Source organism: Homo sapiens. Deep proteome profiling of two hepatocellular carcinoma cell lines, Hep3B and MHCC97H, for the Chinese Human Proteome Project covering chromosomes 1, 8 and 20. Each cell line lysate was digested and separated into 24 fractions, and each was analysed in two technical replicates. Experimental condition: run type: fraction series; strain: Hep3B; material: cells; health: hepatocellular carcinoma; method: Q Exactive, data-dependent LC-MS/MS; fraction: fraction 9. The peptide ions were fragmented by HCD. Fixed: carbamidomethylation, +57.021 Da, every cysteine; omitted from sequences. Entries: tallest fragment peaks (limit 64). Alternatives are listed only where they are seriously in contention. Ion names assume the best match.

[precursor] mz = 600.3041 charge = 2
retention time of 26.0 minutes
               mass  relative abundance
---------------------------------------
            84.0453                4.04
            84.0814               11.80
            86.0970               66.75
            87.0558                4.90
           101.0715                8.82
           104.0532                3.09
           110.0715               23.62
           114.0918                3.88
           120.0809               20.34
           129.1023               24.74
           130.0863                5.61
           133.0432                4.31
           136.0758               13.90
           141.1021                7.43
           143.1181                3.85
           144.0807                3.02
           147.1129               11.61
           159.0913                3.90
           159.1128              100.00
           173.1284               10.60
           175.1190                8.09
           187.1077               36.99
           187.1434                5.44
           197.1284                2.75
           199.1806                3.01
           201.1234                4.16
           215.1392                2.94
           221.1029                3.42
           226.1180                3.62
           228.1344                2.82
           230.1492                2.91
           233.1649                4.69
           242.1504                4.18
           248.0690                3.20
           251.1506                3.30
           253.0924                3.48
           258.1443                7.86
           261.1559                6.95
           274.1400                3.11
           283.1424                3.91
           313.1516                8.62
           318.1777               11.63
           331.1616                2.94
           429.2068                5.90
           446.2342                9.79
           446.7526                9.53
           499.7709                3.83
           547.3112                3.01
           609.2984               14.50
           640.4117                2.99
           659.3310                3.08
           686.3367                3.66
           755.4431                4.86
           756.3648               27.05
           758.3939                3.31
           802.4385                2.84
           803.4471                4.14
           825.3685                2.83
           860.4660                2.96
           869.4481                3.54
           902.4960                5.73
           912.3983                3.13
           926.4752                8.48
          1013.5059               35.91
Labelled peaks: immonium Q-17 = 84.0453, immonium K-17 = 84.0814, immonium L/I = 86.0970, immonium N = 87.0558, immonium Q = 101.0715, immonium F = 120.0809, y1-18 = 129.1023, y1-17 = 130.0863, immonium Y = 136.0758, y1 = 147.1129, a2 = 159.1128, b2 = 187.1077, internal-SGI = 258.1443, y2 = 261.1559, b3 = 274.1400, b4-18 = 313.1516, y3 = 318.1777, b4 = 331.1616, y4-17 = 429.2068, y4 = 446.2342, y5 = 609.2984, y6 = 756.3648, y7 = 869.4481, y8 = 926.4752, y9 = 1013.5059
Matches:
1) SVSGIFYQGNK, high
Calculated mass: 1198.5982 Da
Precursor mass error: -3.8 ppm
Protein match: Protein-glucosylgalactosylhydroxylysine glucosidase (PGGHG, Q32M88)
Organism: Homo sapiens
Stretches of unproven order: S1-V2